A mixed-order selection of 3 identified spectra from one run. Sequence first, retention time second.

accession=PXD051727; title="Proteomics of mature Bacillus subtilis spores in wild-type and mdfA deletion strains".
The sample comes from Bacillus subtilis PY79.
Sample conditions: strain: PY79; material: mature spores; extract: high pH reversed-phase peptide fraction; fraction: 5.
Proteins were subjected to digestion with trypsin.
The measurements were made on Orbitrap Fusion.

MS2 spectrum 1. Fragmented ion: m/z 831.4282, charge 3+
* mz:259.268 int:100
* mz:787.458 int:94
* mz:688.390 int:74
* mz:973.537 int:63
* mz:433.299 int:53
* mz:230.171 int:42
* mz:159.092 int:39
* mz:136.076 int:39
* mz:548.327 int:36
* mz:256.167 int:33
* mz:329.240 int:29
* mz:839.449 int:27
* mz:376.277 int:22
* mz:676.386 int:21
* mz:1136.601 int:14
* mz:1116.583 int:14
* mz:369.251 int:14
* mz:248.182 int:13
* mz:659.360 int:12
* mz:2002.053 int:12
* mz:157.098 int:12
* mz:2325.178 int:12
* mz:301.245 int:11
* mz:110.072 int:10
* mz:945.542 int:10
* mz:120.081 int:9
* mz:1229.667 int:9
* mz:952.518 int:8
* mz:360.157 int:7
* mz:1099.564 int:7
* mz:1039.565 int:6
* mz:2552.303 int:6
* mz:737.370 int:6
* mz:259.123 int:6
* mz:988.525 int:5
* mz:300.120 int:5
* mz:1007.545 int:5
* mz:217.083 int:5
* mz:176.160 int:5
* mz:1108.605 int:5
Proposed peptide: [+229.1629]-VPFDVWYSETSLYQN[+0.9840]GK[+229.1629] (firm)
Labelled peaks: imm(F) at 120.081, imm(Y) at 136.076, imm(W) at 159.092, int SE at 217.083, whole tag at 230.171, a1 at 301.245, b1 at 329.240, int PFD at 360.157, y1 at 376.277, y2 at 433.299, y3 at 548.327, y4-NH3 at 659.360, y4 at 676.386, b4 at 688.390, b5 at 787.458, y5 at 839.449, a6 at 945.542, b6 at 973.537, y7 at 1039.565, a7 at 1108.605, b7 at 1136.601
Eluted at 94.6 min

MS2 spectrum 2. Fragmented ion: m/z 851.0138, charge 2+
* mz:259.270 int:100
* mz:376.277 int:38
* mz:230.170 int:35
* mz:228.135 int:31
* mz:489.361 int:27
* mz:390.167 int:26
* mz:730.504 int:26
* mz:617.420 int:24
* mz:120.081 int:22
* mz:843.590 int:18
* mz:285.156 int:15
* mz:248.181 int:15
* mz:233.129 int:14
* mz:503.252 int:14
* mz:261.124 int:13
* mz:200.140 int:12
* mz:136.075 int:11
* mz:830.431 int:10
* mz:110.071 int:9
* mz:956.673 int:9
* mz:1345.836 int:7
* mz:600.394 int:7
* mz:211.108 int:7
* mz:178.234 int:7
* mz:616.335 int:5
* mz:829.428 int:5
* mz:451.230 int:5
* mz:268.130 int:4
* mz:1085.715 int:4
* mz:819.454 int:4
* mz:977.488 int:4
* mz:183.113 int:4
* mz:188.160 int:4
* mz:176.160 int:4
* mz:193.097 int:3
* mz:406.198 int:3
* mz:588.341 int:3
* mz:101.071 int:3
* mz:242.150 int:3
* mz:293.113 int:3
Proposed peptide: NLGAPYELLLQIK[+229.1629] (firm)
Labelled peaks: imm(Q) at 101.071, imm(Y) at 136.075, a2 at 200.140, b2-NH3 at 211.108, b2 at 228.135, whole tag at 230.170, int PY-CO at 233.129, int LQ at 242.150, int PY at 261.124, b3-NH3 at 268.130, b3 at 285.156, int YE at 293.113, y1 at 376.277, int PYE at 390.167, int YEL at 406.198, y2 at 489.361, int PYEL at 503.252, y3-NH3 at 600.394, int PYELL at 616.335, y3 at 617.420, y4 at 730.504, y5 at 843.590, y6 at 956.673, y7 at 1085.715, y9 at 1345.836
Eluted at 98.1 min

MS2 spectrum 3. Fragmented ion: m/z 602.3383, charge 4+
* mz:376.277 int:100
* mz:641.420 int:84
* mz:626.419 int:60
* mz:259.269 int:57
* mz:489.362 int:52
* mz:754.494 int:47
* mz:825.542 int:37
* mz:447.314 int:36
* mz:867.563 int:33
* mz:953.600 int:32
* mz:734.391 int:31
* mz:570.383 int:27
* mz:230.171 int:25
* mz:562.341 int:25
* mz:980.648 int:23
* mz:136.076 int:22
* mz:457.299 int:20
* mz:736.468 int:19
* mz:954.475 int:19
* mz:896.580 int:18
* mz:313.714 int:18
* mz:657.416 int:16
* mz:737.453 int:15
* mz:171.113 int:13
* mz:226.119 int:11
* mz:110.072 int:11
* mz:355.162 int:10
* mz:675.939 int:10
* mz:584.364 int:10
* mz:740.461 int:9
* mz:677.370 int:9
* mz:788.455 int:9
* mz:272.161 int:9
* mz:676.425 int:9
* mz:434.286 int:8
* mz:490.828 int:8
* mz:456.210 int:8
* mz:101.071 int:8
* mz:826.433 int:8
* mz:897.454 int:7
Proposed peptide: [+229.1629]-NIIALAAGITDGLGYGDN[+0.9840]AK[+229.1629] (firm)
Labelled peaks: imm(Y) at 136.076, int GI at 171.113, whole tag at 230.171, int GIT at 272.161, y1 at 376.277, y2 at 447.314, b2 at 457.299, y3 at 562.341, b3 at 570.383, b4 at 641.420, y4 at 677.370, y5 at 734.391, b6 at 825.542, b7 at 896.580, y6 at 897.454, b8 at 953.600, y7 at 954.475
Eluted at 107.9 min